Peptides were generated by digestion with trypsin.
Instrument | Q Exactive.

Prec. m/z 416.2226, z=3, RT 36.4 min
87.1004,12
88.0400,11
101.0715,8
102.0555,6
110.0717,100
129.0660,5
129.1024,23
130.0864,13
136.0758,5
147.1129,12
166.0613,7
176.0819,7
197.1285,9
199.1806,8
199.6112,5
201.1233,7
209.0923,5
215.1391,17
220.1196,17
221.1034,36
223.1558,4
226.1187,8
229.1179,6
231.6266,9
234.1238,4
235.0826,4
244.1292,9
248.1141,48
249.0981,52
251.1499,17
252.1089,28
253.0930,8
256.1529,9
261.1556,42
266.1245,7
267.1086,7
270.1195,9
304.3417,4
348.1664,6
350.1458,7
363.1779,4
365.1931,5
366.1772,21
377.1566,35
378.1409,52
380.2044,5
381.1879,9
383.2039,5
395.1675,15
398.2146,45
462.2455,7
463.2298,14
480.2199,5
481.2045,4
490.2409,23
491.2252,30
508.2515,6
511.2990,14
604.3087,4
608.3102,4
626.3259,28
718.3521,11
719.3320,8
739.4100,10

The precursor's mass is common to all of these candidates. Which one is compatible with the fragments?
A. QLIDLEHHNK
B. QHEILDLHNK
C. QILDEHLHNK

The answer is QHEILDLHNK, option B.

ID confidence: 99%
Peak annotations: 110.0717 imm(H), 249.0981 b2-NH3, 378.1409 b3-NH3, 248.1141 b2-H2O, 398.2146 y3, 261.1556 y2, 377.1566 b3-H2O, 491.2252 b4-NH3, 626.3259 y5, 252.1089 internal HN, 490.2409 b4-H2O, 129.1024 y1-H2O, 366.1772 internal DLH, 251.1499 internal LH, 395.1675 b3, 511.2990 y4, 130.0864 y1-NH3, 147.1129 y1, 718.3521 b6-H2O, 88.0400 imm(D), 739.4100 y6, 244.1292 y2-NH3, 256.1529 y4 2+, 381.1879 y3-NH3, 719.3320 b6-NH3, 101.0715 a1, 266.1245 b2, 201.1233 internal LD-CO, 267.1086 internal HE, 508.2515 b4, 102.0555 imm(E), 229.1179 internal LD, 480.2199 internal DLHN, 365.1931 internal LHN, 199.6112 y3 2+, 380.2044 y3-H2O, 604.3087 b5-NH3, 223.1558 internal LH-CO, 608.3102 y5-H2O